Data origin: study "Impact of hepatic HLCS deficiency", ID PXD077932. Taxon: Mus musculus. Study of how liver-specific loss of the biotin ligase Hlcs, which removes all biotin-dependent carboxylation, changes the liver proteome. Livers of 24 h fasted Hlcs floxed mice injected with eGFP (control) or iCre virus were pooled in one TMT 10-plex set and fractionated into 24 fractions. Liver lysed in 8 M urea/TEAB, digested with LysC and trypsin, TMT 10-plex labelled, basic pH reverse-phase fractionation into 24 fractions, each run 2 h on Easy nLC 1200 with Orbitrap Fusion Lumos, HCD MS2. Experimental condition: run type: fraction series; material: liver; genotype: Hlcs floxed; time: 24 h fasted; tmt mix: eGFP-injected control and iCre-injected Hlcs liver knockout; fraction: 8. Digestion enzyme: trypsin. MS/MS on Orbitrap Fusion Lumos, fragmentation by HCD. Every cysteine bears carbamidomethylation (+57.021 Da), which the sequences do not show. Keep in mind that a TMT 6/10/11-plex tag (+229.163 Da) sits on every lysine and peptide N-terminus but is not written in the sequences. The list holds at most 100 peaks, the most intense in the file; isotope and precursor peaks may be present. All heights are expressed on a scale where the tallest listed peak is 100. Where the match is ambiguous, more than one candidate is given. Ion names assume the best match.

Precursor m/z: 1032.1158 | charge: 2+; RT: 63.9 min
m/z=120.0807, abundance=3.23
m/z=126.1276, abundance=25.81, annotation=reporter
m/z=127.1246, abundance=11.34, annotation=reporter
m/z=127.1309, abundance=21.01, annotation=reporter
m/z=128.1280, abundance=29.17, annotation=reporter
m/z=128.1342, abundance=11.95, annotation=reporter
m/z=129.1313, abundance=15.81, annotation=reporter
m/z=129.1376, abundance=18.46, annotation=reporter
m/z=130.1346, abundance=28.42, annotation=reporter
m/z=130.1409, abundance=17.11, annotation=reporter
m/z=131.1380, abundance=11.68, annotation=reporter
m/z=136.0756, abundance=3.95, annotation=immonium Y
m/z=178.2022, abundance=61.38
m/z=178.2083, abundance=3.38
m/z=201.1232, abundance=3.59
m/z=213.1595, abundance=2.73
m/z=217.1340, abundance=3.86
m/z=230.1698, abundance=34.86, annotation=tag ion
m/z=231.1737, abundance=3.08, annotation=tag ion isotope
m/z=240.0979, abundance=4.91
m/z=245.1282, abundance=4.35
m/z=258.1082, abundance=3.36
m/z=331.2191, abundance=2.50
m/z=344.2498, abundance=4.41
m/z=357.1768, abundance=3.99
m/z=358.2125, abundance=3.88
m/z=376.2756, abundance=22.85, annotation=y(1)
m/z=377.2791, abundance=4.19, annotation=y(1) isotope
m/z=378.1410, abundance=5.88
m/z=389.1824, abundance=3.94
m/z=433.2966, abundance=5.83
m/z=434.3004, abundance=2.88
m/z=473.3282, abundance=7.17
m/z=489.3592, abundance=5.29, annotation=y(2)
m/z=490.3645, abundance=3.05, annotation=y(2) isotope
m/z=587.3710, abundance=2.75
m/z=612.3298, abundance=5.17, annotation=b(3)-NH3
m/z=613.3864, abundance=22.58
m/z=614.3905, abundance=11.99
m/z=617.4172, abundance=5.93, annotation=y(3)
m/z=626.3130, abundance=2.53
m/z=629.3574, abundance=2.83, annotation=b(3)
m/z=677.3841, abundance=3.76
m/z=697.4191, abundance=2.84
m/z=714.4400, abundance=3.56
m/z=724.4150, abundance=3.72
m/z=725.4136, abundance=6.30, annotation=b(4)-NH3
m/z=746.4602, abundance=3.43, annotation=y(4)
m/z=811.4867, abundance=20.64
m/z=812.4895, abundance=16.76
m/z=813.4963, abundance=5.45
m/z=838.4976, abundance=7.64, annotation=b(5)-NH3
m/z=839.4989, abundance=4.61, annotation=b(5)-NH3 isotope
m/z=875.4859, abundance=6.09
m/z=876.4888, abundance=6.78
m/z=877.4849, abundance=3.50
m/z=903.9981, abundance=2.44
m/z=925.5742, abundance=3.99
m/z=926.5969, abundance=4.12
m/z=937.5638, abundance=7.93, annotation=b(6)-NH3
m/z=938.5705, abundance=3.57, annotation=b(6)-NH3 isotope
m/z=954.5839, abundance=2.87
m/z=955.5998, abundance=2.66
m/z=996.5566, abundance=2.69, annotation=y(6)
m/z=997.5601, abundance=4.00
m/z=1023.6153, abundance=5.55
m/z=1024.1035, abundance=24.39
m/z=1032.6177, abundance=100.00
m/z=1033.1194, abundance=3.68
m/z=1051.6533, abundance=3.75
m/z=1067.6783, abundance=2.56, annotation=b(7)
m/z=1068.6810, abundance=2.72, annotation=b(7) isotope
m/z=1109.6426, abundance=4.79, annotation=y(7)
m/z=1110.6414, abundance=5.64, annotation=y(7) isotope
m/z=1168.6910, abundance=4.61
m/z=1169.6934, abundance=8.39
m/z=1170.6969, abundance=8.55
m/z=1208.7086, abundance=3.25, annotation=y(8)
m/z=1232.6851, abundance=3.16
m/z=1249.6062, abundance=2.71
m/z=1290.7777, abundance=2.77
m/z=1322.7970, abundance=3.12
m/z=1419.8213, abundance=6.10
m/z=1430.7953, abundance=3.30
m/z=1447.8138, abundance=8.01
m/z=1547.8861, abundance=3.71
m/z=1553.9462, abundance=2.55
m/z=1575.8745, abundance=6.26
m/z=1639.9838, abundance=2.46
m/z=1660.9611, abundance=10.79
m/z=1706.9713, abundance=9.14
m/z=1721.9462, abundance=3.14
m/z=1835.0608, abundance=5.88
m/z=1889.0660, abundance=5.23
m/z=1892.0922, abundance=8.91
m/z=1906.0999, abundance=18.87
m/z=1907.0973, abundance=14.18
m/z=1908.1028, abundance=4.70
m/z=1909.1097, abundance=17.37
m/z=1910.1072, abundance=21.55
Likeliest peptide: RENILVLSYEQLK (confident)
Chemical formula: C88[13C]8H161N21[15N]2O26; Error: -1.1 ppm; Intensity explained: 36%; Bond coverage: 8 of 12; Protein: Sulfotransferase 2A8 (Sult2a8, Q8BGL3); Protein positions: 176-188; Precursor neutral mass: 2062.217 Da